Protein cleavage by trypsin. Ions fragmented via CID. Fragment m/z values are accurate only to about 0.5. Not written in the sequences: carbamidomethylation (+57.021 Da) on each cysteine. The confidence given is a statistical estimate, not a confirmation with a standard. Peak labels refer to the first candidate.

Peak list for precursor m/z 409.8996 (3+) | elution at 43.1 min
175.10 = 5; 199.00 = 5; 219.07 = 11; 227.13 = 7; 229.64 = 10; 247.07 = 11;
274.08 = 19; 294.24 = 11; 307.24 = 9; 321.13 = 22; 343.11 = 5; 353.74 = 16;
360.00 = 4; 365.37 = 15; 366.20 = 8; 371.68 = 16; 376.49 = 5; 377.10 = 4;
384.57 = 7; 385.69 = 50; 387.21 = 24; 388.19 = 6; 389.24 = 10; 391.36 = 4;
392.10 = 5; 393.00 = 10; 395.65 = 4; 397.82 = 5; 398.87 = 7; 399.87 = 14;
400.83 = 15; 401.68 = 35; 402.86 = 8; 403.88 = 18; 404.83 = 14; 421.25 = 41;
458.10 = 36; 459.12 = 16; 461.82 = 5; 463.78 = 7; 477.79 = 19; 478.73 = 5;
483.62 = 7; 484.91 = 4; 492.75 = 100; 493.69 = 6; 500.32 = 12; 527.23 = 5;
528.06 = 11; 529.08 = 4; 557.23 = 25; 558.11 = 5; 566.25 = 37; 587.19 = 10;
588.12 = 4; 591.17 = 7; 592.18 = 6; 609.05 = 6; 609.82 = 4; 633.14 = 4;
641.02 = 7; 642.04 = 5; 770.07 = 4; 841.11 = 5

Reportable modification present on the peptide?
No, there is none to report.

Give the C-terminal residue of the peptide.
Arginine (R).

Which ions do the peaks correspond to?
{"175.10": "y1", "274.08": "y2", "387.21": "y3", "458.10": "y4", "229.64": "y4++", "587.19": "y5", "294.24": "y5++", "528.06": "b5", "321.13": "b6++", "385.69": "b7++", "421.25": "b8++", "477.79": "b9++", "527.23": "b10++", "403.88": "precursor-H2O+++", "388.19": "y3 M+1", "529.08": "b5 M+1", "588.12": "y5 M+1"}

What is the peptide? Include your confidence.
IHGGYLEAIVR
Confidence: 99%
Other candidates: none close